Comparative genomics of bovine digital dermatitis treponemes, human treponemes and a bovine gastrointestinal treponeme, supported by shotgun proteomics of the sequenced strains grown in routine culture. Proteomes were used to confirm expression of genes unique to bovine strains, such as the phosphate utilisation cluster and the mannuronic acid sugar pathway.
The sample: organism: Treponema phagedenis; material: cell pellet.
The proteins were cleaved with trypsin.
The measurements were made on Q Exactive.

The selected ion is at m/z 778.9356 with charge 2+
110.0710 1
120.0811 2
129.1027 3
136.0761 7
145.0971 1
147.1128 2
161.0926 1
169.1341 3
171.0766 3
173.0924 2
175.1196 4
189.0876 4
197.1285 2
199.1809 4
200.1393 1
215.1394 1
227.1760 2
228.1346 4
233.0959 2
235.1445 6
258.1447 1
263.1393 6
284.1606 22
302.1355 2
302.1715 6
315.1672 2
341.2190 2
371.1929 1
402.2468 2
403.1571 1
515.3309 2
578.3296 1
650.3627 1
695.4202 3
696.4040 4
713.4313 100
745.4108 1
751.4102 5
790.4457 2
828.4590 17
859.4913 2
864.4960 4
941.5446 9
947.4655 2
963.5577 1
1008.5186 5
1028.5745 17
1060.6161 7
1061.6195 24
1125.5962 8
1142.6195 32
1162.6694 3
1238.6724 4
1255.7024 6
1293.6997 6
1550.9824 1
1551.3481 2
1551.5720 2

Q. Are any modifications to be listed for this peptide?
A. No, nothing to report.

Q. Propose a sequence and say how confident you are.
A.
1. STLLNSLDPTLNLR - 99%

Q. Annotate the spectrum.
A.
713.43: y6
1142.62: y10
284.16: b3-H2O
828.46: y7
1028.57: y9
941.54: y8
1125.60: y10-NH3
1255.70: y11
302.17: b3
228.13: internal LN
1238.67: y11-NH3
175.12: y1
199.18: internal LL-CO
189.09: b2
696.40: y6-NH3
171.08: b2-H2O
695.42: y6-H2O
227.18: internal LL
402.25: y3
197.13: internal TL-H2O
315.17: internal LNS
515.33: y4
341.22: internal LLN
215.14: internal TL
200.14: internal LN-CO
161.09: a2
Further peaks fit a co-eluting peptide: VYMTPVITFGTGLR (2+, m/z 777.92): b2 263.14, y6 650.36, y7 751.41, y8 864.50, y9 963.56, y10 1060.62